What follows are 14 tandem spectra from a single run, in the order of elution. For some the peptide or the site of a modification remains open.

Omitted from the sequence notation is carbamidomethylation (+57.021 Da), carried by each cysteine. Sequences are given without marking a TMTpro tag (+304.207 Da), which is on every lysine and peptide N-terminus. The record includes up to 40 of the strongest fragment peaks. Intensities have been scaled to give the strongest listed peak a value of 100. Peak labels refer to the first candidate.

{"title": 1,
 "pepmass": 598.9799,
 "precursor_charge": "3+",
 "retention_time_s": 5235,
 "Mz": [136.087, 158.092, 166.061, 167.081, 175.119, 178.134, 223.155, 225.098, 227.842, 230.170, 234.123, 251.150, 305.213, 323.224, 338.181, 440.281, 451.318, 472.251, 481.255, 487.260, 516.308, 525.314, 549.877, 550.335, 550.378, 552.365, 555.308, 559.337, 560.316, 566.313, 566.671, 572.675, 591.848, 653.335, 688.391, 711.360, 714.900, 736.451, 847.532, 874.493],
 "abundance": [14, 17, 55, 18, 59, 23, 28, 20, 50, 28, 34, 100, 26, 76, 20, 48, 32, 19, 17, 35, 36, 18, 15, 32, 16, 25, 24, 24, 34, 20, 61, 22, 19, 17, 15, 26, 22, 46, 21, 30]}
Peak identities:
- y1, 451.318
- y2, 552.365
- y4, 736.451
- b6-H3PO4^2, 481.255
- precursor-H3PO4^3, 566.313
- intact tag, 305.213
Ranking:
1) LHSYSS(ph)PSTK - 35%
2) LHS(ph)YSSPSTK - 30%
3) LHSY(ph)SSPSTK - 15%
4) LHSYS(ph)SPSTK - 10%
Same sequence; the site is what is uncertain.
Protein: RNA-binding protein 15 (RBM15, Q96T37)
Measured neutral mass: 1793.918 Da

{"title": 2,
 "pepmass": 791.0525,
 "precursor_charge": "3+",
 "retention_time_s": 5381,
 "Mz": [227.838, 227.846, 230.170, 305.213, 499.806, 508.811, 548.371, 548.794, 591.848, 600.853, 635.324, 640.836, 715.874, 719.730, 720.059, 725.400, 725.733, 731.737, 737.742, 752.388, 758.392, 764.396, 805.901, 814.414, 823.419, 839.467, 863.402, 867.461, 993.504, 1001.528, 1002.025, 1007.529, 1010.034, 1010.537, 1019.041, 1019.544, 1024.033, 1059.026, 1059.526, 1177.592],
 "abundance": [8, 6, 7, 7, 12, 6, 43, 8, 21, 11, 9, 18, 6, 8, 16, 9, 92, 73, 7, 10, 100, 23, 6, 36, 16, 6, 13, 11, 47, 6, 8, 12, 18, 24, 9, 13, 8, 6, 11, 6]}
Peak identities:
- y2, 548.371
- y6^2, 548.794
- y8^2, 640.836
- b4, 867.461
- y6-H3PO4^2, 499.806
- y8-H3PO4^2, 591.848
- b6-H3PO4, 993.504
- b8-H3PO4, 1177.592
- b10-H3PO4^2, 715.874
- b12-H3PO4^2, 863.402
- a4, 839.467
- precursor-H3PO4^3, 758.392
- intact tag, 305.213
Ranking:
1) YRNEGS(ph)PSPRQS(ph)PK - 90%
Molecular formula: C83[13C]14H159N25[15N]4O35P2
Matched intensity: 39%
Cleavages seen: 4 of 13
Protein: Zinc finger CCCH domain-containing protein 13 (ZC3H13, Q5T200)
Measured neutral mass: 2370.136 Da

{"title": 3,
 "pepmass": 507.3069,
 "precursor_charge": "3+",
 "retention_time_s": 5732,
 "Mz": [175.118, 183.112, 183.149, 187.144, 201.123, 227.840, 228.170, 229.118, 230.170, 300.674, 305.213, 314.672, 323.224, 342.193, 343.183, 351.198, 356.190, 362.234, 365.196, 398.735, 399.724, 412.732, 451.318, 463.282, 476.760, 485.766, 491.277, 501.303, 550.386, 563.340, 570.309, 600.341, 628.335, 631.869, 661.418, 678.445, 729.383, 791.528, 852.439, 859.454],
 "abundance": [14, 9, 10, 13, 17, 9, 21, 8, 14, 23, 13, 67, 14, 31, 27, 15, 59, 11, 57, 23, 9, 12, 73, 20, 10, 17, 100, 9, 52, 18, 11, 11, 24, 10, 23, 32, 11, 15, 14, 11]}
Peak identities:
- y1, 451.318
- y2, 550.386
- y3, 678.445
- y4, 791.528
- b1, 362.234
- b2, 491.277
- b3, 628.335
- b3^2, 314.672
- b4, 729.383
- b4^2, 365.196
- b6^2, 485.766
- y3-NH3, 661.418
- b4-H2O^2, 356.190
- b5-H2O^2, 412.732
- b6-H2O^2, 476.760
- a2, 463.282
- a3, 600.341
- precursor-H2O^3, 501.303
- intact tag, 305.213
Ranking:
1) GEHTLQVK - 99%
Molecular formula: C55[13C]14H116N14[15N]4O19
Matched intensity: 66%
Cleavages seen: 7 of 7
Protein: Structural maintenance of chromosomes flexible hinge domain-containing protein 1 (SMCHD1, A6NHR9)
Measured neutral mass: 1518.899 Da

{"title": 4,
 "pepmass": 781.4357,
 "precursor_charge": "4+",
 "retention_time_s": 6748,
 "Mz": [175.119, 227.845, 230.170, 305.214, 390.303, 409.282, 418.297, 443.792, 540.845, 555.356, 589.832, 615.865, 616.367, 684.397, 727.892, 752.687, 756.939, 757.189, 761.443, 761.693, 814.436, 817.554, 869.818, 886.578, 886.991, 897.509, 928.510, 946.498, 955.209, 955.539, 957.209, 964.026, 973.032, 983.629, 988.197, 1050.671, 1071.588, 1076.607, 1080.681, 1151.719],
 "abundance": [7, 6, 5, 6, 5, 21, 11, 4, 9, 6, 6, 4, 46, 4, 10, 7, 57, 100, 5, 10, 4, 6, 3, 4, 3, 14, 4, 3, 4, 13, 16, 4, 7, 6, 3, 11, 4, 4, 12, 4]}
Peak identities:
- y1, 175.119
- y4, 817.554
- y4^2, 409.282
- y7^2, 589.832
- y15^2, 946.498
- b1, 418.297
- b2, 555.356
- b3, 684.397
- b5^2, 616.367
- b11^2, 886.991
- b13^2, 973.032
- y5-H3PO4, 886.578
- y5-H3PO4^2, 443.792
- y6-H3PO4, 983.629
- y7-H3PO4, 1080.681
- y7-H3PO4^2, 540.845
- y8-H3PO4, 1151.719
- y15-H3PO4^2, 897.509
- b12-H2O^2, 928.510
- b13-H2O^2, 964.026
- a1, 390.303
- precursor-H3PO4^4, 756.939
- HEKD internal, 814.436
- intact tag, 305.214
- precursor-H3PO4^4 13C, 757.189
Ranking:
1) IHEKDPNSATATAPPS(ph)PLKR - 99%
Molecular formula: C116[13C]21H228N31[15N]6O42P
Matched intensity: 77%
Cleavages seen: 8 of 19
Protein: Ras-responsive element-binding protein 1 (RREB1, Q92766)
Measured neutral mass: 3121.714 Da

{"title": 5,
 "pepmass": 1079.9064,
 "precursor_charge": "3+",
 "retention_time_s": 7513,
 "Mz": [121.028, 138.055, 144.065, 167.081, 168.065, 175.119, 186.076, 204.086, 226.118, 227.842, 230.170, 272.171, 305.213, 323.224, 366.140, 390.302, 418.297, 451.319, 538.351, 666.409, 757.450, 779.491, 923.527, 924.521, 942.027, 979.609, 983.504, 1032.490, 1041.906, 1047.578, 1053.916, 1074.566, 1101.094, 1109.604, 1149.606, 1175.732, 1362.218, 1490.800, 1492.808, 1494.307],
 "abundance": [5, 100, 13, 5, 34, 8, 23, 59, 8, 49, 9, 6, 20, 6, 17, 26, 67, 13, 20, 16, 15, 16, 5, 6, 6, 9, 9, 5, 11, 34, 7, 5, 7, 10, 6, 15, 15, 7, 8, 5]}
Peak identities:
- y1, 451.319
- y2, 538.351
- y3, 666.409
- y4, 779.491
- y6, 979.609
- y8, 1175.732
- b1, 418.297
- b4, 757.450
- b6-H3PO4, 923.527
- a1, 390.302
- intact tag, 305.213
Ranking:
1) IPQNPS(ph)PHTHQQQNAPVTVIQSK - 80%
2) IPQNPSPHT(ph)HQQQNAPVTVIQSK - 5%
Same sequence; the site is what is uncertain.
Protein: AT-rich interactive domain-containing protein 2 (ARID2, Q68CP9)
Measured neutral mass: 3236.697 Da

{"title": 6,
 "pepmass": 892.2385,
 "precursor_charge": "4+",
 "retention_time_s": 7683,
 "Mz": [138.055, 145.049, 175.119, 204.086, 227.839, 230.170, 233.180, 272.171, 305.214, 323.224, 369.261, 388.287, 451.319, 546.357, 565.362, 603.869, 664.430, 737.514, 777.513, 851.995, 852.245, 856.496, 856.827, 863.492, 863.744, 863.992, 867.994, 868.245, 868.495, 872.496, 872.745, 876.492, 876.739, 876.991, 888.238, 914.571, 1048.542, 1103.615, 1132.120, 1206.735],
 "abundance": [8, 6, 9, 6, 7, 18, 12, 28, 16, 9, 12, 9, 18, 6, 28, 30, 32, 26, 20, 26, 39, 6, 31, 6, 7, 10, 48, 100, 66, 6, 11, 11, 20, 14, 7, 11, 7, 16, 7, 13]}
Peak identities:
- y1, 451.319
- y2, 565.362
- y3, 664.430
- y4, 777.513
- y5, 914.571
- b1, 737.514
- b1^2, 369.261
- b5^2, 546.357
- y14-H3PO4^2, 1103.615
- y15-H3PO4^2, 1132.120
- intact tag, 305.214
Ranking:
1) KPSGLNGEASKS(ph)QEM(ox)VHLVNK - 45%
2) KPSGLNGEAS(ph)KSQEM(ox)VHLVNK - 45%
Same sequence; the site is what is uncertain.
Protein: CD44 antigen (CD44, P16070)
Measured neutral mass: 3564.925 Da

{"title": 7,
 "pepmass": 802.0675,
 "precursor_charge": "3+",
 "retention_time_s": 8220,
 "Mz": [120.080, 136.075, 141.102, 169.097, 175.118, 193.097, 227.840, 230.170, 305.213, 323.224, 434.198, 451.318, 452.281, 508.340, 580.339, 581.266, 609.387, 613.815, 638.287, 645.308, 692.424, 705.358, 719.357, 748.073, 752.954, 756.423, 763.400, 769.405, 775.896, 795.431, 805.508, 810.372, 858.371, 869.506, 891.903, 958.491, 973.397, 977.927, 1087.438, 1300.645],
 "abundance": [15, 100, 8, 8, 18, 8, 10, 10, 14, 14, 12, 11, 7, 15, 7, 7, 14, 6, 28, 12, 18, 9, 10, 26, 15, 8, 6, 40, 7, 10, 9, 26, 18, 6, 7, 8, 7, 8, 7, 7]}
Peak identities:
- y1, 451.318
- y2, 508.340
- y3, 609.387
- y4, 756.423
- y5, 869.506
- b1, 452.281
- b2, 580.339
- b4, 795.431
- b5, 958.491
- y4-CH4SO, 692.424
- y5-CH4SO, 805.508
- b9-H3PO4, 1300.645
- b10-H3PO4^2, 719.357
- b11-H3PO4^2, 775.896
- precursor-H3PO4^3, 769.405
- imm. F, 120.080
- imm. Y, 136.075
- intact tag, 305.213
Ranking:
1) FQTNYAS(ph)TTHLM(ox)TGK - 50%
2) FQTNYAST(ph)THLM(ox)TGK - 25%
3) FQTNYASTT(ph)HLM(ox)TGK - 25%
Same sequence; the site is what is uncertain.
Protein: Bridge-like lipid transfer protein family member 1 (BLTP1, Q2LD37)
Measured neutral mass: 2403.181 Da

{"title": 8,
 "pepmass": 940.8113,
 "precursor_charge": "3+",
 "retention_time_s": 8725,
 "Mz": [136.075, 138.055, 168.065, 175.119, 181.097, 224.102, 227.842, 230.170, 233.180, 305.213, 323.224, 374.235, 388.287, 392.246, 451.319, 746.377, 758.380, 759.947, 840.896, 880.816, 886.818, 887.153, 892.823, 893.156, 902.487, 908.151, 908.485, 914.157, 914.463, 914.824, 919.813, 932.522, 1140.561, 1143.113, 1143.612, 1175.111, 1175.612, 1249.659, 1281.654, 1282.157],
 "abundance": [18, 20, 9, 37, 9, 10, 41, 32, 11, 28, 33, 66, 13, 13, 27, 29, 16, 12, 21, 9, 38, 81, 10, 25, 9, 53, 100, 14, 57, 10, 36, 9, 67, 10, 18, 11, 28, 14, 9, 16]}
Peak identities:
- y1, 175.119
- y8, 746.377
- y10, 914.463
- y12, 1140.561
- y21^2, 1175.111
- y21-CH4SO^2, 1143.113
- precursor-H3PO4^3, 908.151
- intact tag, 305.213
- precursor-H3PO4^3 13C, 908.485
- y21-CH4SO^2 13C, 1143.612
- y21^2 13C, 1175.612
Ranking:
1) S(ph)PFGGLGTM(ox)KPEPAPTSAGASR - 55%
Measured neutral mass: 2819.412 Da

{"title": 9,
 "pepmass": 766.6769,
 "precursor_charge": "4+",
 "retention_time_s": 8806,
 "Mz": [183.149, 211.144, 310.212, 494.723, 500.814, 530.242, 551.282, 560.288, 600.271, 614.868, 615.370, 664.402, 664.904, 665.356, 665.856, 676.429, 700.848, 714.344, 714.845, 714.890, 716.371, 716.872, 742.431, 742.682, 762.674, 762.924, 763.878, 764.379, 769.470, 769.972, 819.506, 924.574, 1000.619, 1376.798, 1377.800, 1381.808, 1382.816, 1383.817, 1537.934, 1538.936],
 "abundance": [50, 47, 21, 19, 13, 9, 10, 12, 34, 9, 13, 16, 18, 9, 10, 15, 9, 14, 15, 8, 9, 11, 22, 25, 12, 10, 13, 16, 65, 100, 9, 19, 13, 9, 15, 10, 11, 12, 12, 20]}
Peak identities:
- y4, 676.429
- y7, 1000.619
- y7^2, 500.814
- y9^2, 614.868
- y10^2, 664.402
- y12, 1537.934
- y12^2, 769.470
- b6^2, 494.723
- b7^2, 530.242
- b11^2, 714.344
- b12^2, 763.878
- b9-H3PO4^2, 560.288
- b9-H2O^2, 600.271
- b11-H3PO4^2, 665.356
- b12-H3PO4^2, 714.890
- PLV internal, 310.212
- y9^2 13C, 615.370
- y10^2 13C, 664.904
- b11-H3PO4^2 13C, 665.856
- b11^2 13C, 714.845
- b12^2 13C, 764.379
- y12^2 13C, 769.972
- y12 13C, 1538.936
Ranking:
1) RSSS(ph)GEAGTPLVPIVVEPARPGAK - 30%
2) RSS(ph)SGEAGTPLVPIVVEPARPGAK - 30%
3) RS(ph)SSGEAGTPLVPIVVEPARPGAK - 30%
Same sequence; the site is what is uncertain.
Protein: Microtubule-associated serine/threonine-protein kinase 1 (MAST1, Q9Y2H9)
Measured neutral mass: 3062.678 Da

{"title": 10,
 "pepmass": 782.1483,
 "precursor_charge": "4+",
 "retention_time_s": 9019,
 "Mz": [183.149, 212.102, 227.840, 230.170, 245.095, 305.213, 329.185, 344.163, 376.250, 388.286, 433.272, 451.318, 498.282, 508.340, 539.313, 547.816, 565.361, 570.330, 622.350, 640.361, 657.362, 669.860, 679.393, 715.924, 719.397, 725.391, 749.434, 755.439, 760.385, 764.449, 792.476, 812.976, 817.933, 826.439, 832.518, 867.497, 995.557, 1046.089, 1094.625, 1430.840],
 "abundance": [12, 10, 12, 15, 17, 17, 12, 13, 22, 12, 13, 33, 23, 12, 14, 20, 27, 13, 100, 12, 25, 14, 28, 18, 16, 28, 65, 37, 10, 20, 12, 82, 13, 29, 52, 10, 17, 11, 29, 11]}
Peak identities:
- y1, 451.318
- y2, 565.361
- y3, 725.391
- y4, 826.439
- b1, 433.272
- b2, 570.330
- b3, 657.362
- b3^2, 329.185
- b5, 867.497
- b6, 995.557
- b6^2, 498.282
- b7, 1094.625
- b7^2, 547.816
- b9^2, 669.860
- b10^2, 719.397
- b13-H3PO4^2, 817.933
- VPM(ox) internal, 344.163
- intact tag, 305.213
Ranking:
1) QHSPIQVPM(ox)VAGS(ph)PLGATQTCNK - 98%
Molecular formula: C118[13C]14H220N33[15N]4O43PS2
Matched intensity: 37%
Cleavages seen: 12 of 22
Protein: Protein BANP (BANP, Q8N9N5)
Measured neutral mass: 3124.564 Da

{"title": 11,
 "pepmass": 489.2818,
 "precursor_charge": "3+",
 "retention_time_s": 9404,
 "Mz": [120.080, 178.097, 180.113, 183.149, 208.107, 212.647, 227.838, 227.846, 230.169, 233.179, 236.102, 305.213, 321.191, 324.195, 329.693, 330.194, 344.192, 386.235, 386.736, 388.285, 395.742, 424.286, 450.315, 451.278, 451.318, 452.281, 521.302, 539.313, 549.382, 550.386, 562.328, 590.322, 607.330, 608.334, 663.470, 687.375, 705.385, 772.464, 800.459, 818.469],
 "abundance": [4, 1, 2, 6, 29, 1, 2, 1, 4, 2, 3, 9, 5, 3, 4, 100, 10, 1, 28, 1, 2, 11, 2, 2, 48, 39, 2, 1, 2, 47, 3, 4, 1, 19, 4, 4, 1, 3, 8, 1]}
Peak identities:
- y1, 451.318
- y2, 550.386
- y3, 663.470
- b1, 452.281
- b2, 539.313
- b2-H2O, 521.302
- b3-H3PO4, 608.334
- b4-H3PO4, 705.385
- b5-H3PO4, 818.469
- a1, 424.286
- imm. F, 120.080
- intact tag, 305.213
Ranking:
1) FSS(ph)PIVK - 99%
Molecular formula: C53[13C]14H111N10[15N]4O19P
Matched intensity: 44%
Cleavages seen: 5 of 6
Protein: Nuclear pore complex protein Nup153 (NUP153, P49790)
Measured neutral mass: 1464.824 Da

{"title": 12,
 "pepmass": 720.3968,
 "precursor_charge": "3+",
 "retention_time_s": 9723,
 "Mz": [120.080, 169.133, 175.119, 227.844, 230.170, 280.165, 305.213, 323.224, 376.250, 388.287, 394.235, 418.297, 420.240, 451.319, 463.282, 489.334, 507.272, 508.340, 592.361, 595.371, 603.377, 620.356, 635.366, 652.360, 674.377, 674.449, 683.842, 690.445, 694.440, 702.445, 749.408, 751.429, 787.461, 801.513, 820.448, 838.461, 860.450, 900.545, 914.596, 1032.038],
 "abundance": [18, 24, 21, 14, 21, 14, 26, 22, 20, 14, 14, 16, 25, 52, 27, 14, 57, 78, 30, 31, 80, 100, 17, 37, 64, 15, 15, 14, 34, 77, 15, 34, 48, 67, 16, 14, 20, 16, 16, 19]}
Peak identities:
- y1, 451.319
- y2, 508.340
- b1, 376.250
- b2, 463.282
- b4, 674.377
- b5, 787.461
- b6, 900.545
- y4-H3PO4, 690.445
- y13-H3PO4^2, 751.429
- intact tag, 305.213
Ranking:
1) ASPNLIGATGANS(ph)LGK - 90%
2) ASPNLIGAT(ph)GANSLGK - 10%
Same sequence; the site is what is uncertain.
Molecular formula: C78[13C]14H158N21[15N]4O31P
Matched intensity: 30%
Cleavages seen: 7 of 15
Protein: Myocyte-specific enhancer factor 2A (MEF2A, Q02078)
Measured neutral mass: 2158.169 Da

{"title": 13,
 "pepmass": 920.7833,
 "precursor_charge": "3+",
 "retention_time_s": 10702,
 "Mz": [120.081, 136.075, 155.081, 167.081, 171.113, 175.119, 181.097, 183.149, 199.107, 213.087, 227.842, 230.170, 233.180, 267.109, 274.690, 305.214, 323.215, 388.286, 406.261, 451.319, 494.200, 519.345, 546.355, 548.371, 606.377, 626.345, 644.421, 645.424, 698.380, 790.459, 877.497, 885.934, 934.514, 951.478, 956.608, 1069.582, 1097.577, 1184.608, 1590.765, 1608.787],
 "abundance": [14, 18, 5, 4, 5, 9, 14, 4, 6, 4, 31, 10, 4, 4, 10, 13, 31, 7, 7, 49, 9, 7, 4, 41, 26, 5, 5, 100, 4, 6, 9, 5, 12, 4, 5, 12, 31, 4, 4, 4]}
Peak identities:
- y1, 451.319
- y2, 548.371
- y2^2, 274.690
- y3, 645.424
- y3^2, 323.215
- y6, 956.608
- b1, 406.261
- b2, 519.345
- b3, 606.377
- b5, 790.459
- b6, 877.497
- b7, 934.514
- b8, 1097.577
- b9, 1184.608
- a8, 1069.582
- PT-CO internal, 171.113
- PT-H2O internal, 181.097
- PT internal, 199.107
- imm. Y, 136.075
- intact tag, 305.214
Ranking:
1) TLSPSSGYSSQS(ph)GT(ph)PTLPPK - 40%
2) TLSPSSGYSS(ph)QSGT(ph)PTLPPK - 35%
3) TLSPSSGYSS(ph)QS(ph)GTPTLPPK - 20%
Same sequence; the site is what is uncertain.
Protein: NHS-like protein 3 (NHSL3, Q9P206)
Measured neutral mass: 2759.328 Da

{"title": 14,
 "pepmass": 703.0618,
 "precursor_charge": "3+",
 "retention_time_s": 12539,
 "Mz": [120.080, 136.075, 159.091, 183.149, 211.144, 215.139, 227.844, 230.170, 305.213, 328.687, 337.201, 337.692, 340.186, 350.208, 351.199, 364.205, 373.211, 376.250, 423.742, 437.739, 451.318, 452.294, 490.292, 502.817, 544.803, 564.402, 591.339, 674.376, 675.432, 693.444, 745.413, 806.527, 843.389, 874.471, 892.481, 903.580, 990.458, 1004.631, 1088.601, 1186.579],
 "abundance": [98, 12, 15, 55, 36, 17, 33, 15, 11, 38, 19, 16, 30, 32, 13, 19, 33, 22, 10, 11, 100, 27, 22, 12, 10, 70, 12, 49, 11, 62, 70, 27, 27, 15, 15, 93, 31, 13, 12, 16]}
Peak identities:
- y1, 451.318
- y2, 564.402
- y3, 693.444
- y4, 806.527
- y5, 903.580
- y5^2, 452.294
- y6, 1004.631
- y6^2, 502.817
- b1, 376.250
- b2, 490.292
- b3, 591.339
- b5, 843.389
- b6, 990.458
- y3-H2O, 675.432
- b4-H3PO4, 674.376
- b5-H3PO4, 745.413
- b6-H3PO4, 892.481
- b8-H2O, 1186.579
- PL-CO internal, 183.149
- PL internal, 211.144
- LT internal, 215.139
- PLE internal, 340.186
- imm. F, 120.080
- intact tag, 305.213
Ranking:
1) ANTT(ph)AFLTPLEIK - 95%
Molecular formula: C81[13C]14H158N17[15N]4O29P
Matched intensity: 75%
Cleavages seen: 11 of 12
Protein: CD2-associated protein (CD2AP, Q9Y5K6)
Measured neutral mass: 2106.164 Da

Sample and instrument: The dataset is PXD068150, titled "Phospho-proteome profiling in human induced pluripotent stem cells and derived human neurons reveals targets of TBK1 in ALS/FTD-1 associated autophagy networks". The origin of the sample is Homo sapiens. Conditions of this sample: method: TMTpro 18-plex, Orbitrap HCD MS2. The protein sample was treated with trypsin for digestion. Which fragmentation method? HCD.